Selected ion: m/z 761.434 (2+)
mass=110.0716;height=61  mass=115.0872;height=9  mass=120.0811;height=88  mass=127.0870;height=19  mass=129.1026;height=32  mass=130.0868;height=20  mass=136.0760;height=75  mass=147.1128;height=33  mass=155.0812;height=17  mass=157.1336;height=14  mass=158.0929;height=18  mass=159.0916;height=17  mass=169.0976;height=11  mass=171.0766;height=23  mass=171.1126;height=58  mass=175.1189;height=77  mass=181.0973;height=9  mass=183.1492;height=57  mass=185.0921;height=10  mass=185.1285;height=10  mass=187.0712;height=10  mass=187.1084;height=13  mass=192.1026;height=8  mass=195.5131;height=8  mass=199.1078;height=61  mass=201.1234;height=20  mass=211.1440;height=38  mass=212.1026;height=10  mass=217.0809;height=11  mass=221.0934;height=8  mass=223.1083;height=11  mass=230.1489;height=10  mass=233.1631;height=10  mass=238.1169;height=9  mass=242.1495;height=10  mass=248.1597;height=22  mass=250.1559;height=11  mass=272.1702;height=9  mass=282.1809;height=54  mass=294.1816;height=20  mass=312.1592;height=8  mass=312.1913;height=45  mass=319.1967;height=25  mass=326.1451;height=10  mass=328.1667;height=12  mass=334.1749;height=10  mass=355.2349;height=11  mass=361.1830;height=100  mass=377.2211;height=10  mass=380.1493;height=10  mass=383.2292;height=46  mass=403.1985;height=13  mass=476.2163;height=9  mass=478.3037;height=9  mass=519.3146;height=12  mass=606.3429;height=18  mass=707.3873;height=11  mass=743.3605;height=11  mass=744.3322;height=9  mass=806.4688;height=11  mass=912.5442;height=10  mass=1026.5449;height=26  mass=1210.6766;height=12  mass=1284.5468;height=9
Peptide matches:
1. TPIALGYVTSSIATK (99%)
Modified residues: none
Calculated mass: 1520.8450 Da
Intensity explained: 44%
Bonds covered: 11 of 14
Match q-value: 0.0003
Observed mass: 1520.853 Da
Termini: one end was not made by the enzyme
Peak identities: [(129.1026, "y(1)-H2O"), (130.0868, "y(1)-NH3"), (136.0760, "Imm-Y"), (147.1128, "y(1)"), (171.1126, "a(2)"), (181.0973, "b(2)-H2O"), (199.1078, "b(2)"), (230.1489, "y(2)-H2O"), (242.1495, "internal ALG"), (248.1597, "y(2)"), (282.1809, "internal PIA"), (294.1816, "b(3)-H2O"), (312.1913, "b(3)"), (319.1967, "y(3)"), (334.1749, "internal LGY"), (355.2349, "a(4)"), (383.2292, "b(4)"), (478.3037, "b(5)-H2O"), (519.3146, "y(5)"), (606.3429, "y(6)"), (707.3873, "y(7)"), (806.4688, "y(8)"), (1026.5449, "y(10)"), (1210.6766, "y(12)")]

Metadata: Source species: Chlamydomonas reinhardtii. Recorded for this sample: strain: M32; genotype: wild type; material: isolated cilia. Proteins were subjected to digestion with trypsin. Acquisition: HCD on Q Exactive HF.